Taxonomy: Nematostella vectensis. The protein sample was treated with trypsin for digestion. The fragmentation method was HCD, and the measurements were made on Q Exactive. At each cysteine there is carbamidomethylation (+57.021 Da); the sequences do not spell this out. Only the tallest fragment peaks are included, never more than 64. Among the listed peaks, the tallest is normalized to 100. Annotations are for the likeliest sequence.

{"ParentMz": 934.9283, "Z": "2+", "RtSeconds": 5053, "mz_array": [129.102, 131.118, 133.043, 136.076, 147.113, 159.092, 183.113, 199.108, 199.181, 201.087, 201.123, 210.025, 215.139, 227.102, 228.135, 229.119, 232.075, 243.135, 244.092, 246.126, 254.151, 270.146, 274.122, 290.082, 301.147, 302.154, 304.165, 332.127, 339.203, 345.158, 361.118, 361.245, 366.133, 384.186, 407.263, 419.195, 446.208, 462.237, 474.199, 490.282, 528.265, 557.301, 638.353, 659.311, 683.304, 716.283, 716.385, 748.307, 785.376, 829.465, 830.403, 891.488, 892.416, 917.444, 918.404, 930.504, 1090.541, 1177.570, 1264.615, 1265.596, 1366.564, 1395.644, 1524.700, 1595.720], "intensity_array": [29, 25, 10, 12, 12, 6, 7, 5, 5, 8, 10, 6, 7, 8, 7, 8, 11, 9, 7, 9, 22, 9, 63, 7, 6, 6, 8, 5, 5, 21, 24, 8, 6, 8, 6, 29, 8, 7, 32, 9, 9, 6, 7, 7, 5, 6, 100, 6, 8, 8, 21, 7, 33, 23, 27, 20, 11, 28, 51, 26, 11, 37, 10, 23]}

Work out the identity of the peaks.
147.11  y_1+
361.25  y_3+
490.28  y_4+
716.39  y_6+
829.47  y_7+
930.50  y_8+
1090.54  y_9+
1177.57  y_10+
1264.62  y_11+
1395.64  y_12+
1524.70  y_13+
1595.72  y_14+
274.12  b_2+
345.16  b_3+
474.20  b_4+
129.10  y_1-H2O+
246.13  a_2+
446.21  a_4+
199.11  int PE-CO
201.09  int AE
215.14  int TL
227.10  int PE
232.08  int CA
332.13  int AEM
361.12  int CAE
133.04  Imm-C(cam)

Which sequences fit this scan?
LCAEMSSCTLPEETIK
Certainty: 0.99

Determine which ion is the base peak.
m/z: 716.385 | Ion: y_6+ | Description: the last 6 residues (PEETIK), charge 1+

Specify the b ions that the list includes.
b2, b3 and b4.